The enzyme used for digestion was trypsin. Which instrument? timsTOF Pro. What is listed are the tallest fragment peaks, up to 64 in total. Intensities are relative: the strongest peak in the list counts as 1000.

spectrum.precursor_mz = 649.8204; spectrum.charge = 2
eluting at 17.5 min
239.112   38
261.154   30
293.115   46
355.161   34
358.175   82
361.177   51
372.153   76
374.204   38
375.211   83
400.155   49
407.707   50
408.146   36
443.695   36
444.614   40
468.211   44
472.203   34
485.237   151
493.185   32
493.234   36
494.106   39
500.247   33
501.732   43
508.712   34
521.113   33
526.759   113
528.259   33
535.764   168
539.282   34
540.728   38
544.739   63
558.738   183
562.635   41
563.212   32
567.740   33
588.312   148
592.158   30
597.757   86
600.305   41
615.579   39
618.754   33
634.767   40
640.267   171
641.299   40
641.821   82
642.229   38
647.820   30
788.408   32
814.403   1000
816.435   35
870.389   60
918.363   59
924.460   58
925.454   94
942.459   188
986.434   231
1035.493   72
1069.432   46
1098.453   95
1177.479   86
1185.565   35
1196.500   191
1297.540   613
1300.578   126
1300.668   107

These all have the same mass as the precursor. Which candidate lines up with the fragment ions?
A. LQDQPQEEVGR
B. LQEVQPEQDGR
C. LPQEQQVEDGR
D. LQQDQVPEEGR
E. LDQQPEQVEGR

(E)
Matched fragment ions of the b and y series: 5 for A, 1 for B, 1 for C, 5 for D and 8 for E.

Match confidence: 99%
Annotation:
m/z 355.161: int. QPE
m/z 361.177: y3
m/z 372.153: int. DQQ
m/z 407.707: y7²⁺
m/z 468.211: b4-NH3
m/z 485.237: b4
m/z 526.759: y9-H2O²⁺
m/z 535.764: y9²⁺
m/z 588.312: y5
m/z 641.299: parent-NH3²⁺
m/z 814.403: y7
m/z 924.460: y8-H2O
m/z 925.454: y8-NH3
m/z 942.459: y8
m/z 1185.565: y10